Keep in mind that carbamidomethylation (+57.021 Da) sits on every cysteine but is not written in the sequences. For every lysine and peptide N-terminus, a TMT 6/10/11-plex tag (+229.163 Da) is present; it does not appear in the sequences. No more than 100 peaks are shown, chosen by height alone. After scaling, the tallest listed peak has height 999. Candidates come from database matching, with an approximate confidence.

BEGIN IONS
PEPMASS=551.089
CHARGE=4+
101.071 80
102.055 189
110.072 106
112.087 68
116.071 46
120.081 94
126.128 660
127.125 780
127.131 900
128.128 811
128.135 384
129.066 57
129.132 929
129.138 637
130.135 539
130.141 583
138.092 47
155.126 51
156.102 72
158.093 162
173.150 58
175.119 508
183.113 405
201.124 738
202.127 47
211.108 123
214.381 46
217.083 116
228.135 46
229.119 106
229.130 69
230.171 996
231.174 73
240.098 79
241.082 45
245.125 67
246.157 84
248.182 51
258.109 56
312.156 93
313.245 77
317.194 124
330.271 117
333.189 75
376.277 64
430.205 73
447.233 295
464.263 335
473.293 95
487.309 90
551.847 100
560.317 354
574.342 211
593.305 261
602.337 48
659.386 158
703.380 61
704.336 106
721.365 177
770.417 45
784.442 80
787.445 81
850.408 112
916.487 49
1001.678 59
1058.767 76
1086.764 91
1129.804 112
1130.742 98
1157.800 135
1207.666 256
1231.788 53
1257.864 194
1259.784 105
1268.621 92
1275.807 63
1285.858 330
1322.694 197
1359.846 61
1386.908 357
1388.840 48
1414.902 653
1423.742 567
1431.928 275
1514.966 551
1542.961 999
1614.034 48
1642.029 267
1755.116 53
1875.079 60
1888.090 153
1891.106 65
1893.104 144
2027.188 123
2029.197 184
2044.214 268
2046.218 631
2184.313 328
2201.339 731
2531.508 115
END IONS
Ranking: {"AKKAAQEQVLNASR": 0.99}
Backbone bonds with an ion: 9 of 13
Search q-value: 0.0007
From protein: DnaJ homolog subfamily C member 2 (DNAJC2, Q99543)
Protein positions: 605-618
Measured neutral mass: 2200.327 Da
Order not shown by the fragments: A1-A4, A12-S13
Fragment assignments: y1 at 175.119; y3 at 333.189; y4 at 447.233; y5 at 560.317; y6 at 659.386; y7 at 787.445; y8 at 916.487; b4 at 1086.764; b5 at 1157.800; b6 at 1285.858; b7 at 1414.902; b8 at 1542.961; b9 at 1642.029; b10 at 1755.116; y1-NH3 at 158.093; y2-NH3 at 245.125; y4-NH3 at 430.205; y7-NH3 at 770.417; a4 at 1058.767; a5 at 1129.804; a6 at 1257.864; a7 at 1386.908; a8 at 1514.966; a9 at 1614.034; precursor at 2201.339; imm(Q) at 101.071; imm(E) at 102.055; imm(R-NH3) at 112.087; intact tag at 230.171; reporter ion at 126.128; reporter ion at 127.125; reporter ion at 127.131; reporter ion at 128.128; reporter ion at 128.135; reporter ion at 129.132; reporter ion at 129.138; reporter ion at 130.135; reporter ion at 130.141; intact tag 13C at 231.174

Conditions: The sample was sourced from Homo sapiens. Recorded for this sample: strain: iPSC line with NKX2-1 GFP and SFTPC tdTomato reporters; material: iPSC-derived alveolar epithelial type 2 cells; genotype: doxycycline-inducible KRAS G12D in AAVS1; extract: whole proteome; tmt mix: doxycycline vs vehicle. Enzyme used for proteolysis: trypsin. The mass spectrometer used for acquisition was Q Exactive HF-X. Charge deconvolution was applied to those fragments whose charge was readable.